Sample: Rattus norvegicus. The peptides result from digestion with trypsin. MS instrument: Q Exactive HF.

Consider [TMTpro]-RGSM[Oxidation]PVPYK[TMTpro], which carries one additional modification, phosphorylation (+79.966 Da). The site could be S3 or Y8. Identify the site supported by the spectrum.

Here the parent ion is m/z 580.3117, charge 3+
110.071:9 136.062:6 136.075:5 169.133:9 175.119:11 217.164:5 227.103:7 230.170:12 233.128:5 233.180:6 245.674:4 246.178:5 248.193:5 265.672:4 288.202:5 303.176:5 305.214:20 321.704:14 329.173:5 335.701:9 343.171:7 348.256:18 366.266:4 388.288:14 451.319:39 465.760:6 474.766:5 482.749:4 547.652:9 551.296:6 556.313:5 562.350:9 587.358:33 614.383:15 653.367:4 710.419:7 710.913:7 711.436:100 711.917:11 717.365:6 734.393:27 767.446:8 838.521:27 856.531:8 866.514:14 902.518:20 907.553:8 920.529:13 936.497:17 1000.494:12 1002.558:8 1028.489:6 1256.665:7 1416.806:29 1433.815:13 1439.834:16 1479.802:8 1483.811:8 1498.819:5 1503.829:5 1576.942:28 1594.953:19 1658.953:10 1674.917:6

The residue carrying it is S3: [TMTpro]-RGS[Phospho]M[Oxidation]PVPYK[TMTpro]. Putting the modification on S3 matches y2 at 614.383, y3 at 711.436 and y5 at 907.553; putting it on Y8 does not.

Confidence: 99%
Assignments:
mz,ion
136.075,immonium Y
305.214,intact tag
343.171,b3^2+
451.319,y1
465.760,b6-98^2+
547.652,precursor-98^3+
587.358,b3-98
614.383,y2
711.436,y3
734.393,b4-98
907.553,y5
1000.494,a6
1028.489,b6